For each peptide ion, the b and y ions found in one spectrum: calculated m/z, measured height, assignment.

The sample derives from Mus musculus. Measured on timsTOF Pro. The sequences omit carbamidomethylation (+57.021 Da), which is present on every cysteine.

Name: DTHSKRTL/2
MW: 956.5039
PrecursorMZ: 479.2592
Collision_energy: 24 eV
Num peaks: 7
354.14 6 b3
389.25 43 y3
441.17 48 b4
517.35 82 y4
604.38 100 y5
725.37 44 b6
741.44 36 y6

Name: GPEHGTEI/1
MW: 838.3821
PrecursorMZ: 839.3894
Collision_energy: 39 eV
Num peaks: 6
421.18 90 b4
478.20 68 b5
556.27 78 y5
579.25 71 b6
685.32 43 y6
708.29 100 b7

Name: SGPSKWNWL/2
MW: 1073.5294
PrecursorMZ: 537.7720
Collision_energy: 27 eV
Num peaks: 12
318.18 32 y2
329.15 47 b4
432.22 19 y3
457.24 11 b5
618.30 23 y4
643.32 15 b6
746.40 9 y5
757.36 100 b7
833.43 27 y6
930.48 41 y7
943.44 27 b8
987.50 3 y8

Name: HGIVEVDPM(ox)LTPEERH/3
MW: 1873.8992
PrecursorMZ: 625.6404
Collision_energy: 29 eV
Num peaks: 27
308.17 16 b3
334.16 32 y5^2
384.69 87 y6^2
407.24 14 b4
424.22 20 b8^2
441.22 21 y3
441.23 4 y7^2
497.74 25 b9^2
514.75 31 y8^2
536.28 9 b5
554.28 24 b10^2
563.27 92 y9^2
570.26 32 y4
604.80 27 b11^2
620.78 24 y10^2
635.35 27 b6
667.32 100 y5
734.84 26 y12^2
750.38 45 b7
768.36 33 y6
840.92 18 y14^2
847.43 28 b8
860.42 17 b15^2
869.43 26 y15^2
881.45 23 y7
994.47 20 b9
1028.48 15 y8

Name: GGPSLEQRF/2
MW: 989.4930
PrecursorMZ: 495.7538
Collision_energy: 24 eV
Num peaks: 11
299.14 13 b4
322.19 11 y2
412.22 16 b5
450.25 57 y3
541.26 18 b6
579.29 100 y4
669.32 8 b7
692.37 55 y5
779.40 57 y6
825.42 19 b8
876.46 27 y7

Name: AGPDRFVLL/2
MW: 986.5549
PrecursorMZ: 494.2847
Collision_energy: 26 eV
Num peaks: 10
344.25 4 y3
491.32 3 y4
497.25 21 b5
644.32 36 b6
647.42 9 y5
743.38 100 b7
762.45 8 y6
856.47 42 b8
859.50 15 y7
916.53 12 y8

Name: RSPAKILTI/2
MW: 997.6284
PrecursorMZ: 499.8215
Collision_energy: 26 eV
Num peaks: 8
346.23 41 y3
412.23 41 b4
540.33 46 b5
653.41 100 b6
755.50 32 y7
766.49 41 b7
842.53 31 y8
867.54 66 b8

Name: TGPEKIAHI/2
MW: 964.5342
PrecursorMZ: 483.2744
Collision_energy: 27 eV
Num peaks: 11
340.20 42 y3
385.17 29 b4
453.28 89 y4
513.27 23 b5
581.38 69 y5
626.35 66 b6
697.39 85 b7
710.42 69 y6
807.47 100 y7
834.45 53 b8
864.49 45 y8

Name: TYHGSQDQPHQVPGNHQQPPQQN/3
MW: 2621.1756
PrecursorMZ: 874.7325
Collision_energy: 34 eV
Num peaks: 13
486.23 34 y4
546.23 17 b5
576.25 64 b10^2
583.28 100 y5
622.79 51 y11^2
640.28 79 b11^2
689.81 69 b12^2
711.34 21 y6
789.32 50 b7
892.40 47 b16^2
917.37 22 b8
1020.46 60 b18^2
1068.98 54 b19^2

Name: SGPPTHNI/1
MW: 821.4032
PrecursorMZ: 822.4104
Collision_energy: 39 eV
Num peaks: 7
383.20 87 y3
440.21 100 b5
577.27 97 b6
581.30 72 y5
678.36 91 y6
691.32 77 b7
735.38 79 y7

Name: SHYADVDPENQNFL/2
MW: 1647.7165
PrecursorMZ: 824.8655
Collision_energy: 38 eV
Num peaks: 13
388.16 58 b3
393.21 56 y3
459.20 41 b4
521.27 54 y4
574.23 51 b5
635.31 58 y5
673.29 53 b6
764.36 35 y6
788.32 61 b7
861.41 100 y7
885.37 61 b8
976.44 31 y8
1014.42 41 b9

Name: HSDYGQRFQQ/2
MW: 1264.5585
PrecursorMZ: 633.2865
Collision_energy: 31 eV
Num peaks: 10
340.13 84 b3
503.19 100 b4
560.21 99 b5
578.30 78 y4
688.27 48 b6
763.38 95 y6
844.37 99 b7
926.45 65 y7
991.44 29 b8
1041.47 56 y8

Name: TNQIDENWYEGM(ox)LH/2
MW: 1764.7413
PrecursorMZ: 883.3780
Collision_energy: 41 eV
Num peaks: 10
344.16 45 b3
416.20 100 y3
457.24 32 b4
473.22 83 y4
602.26 71 y5
701.31 29 b6
765.32 53 y6
815.35 57 b7
951.40 58 y7
1065.45 56 y8

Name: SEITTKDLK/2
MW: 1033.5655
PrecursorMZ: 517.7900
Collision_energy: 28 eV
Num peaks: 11
330.17 37 b3
375.22 41 y3
431.21 53 b4
503.32 33 y4
532.26 17 b5
604.37 46 y5
660.36 9 b6
705.41 93 y6
775.38 100 b7
818.50 55 y7
888.47 39 b8